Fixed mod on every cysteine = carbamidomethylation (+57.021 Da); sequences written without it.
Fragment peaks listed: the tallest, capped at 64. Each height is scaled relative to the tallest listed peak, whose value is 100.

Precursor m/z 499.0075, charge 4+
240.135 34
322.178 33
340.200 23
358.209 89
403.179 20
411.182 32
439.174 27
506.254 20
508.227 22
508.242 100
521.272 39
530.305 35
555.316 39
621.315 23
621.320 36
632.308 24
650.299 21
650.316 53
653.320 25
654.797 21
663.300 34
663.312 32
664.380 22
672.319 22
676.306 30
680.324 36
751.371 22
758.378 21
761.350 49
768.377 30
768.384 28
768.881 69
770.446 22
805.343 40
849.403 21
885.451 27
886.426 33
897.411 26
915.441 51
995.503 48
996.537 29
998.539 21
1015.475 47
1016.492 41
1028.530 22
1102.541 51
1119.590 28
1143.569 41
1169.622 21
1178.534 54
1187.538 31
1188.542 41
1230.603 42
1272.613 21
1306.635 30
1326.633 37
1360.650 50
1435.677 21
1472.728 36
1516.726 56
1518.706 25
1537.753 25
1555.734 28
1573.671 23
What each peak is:
| m/z | ion |
|---|---|
| 358.209 | y3 |
| 650.316 | y5 |
| 915.441 | y7 |
| 761.350 | y6-NH3 |
| 1188.542 | y9 |
| 521.272 | y4 |
| 555.316 | b5 |
| 621.320 | internal-PLHCI |
| 1472.728 | b12 |
| 411.182 | internal-LHC |
| 663.312 | y10 2+ |
| 768.377 | y12 2+ |
| 897.411 | y7-H2O |
| 1518.706 | y12-NH3 |
| 632.308 | y5-H2O |
| 340.200 | y3-H2O |
| 1028.530 | y8 |
| 654.797 | y10-NH3 2+ |
| 758.378 | internal-PLHCIH |
| 506.254 | y8-NH3 2+ |
Peptide: LSEKPLHCIHQEYPNK, secure, 99%
Molecular formula: C88H137N25O26S
Calculated mass: 1991.9887 Da
Mass error: +6.1 ppm
Share of listed intensity explained: 32%
Cleavages seen: 9 of 15
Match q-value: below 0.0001
Precursor neutral mass: 1992.001 Da
Stretches of unproven order: L1-K4, H10-Q11, P14-K16

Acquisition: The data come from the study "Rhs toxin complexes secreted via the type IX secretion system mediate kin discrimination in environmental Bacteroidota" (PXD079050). Organism(s): Chryseobacterium nematophagum. The enzyme used for digestion was trypsin. What were the spectra measured on? timsTOF HT.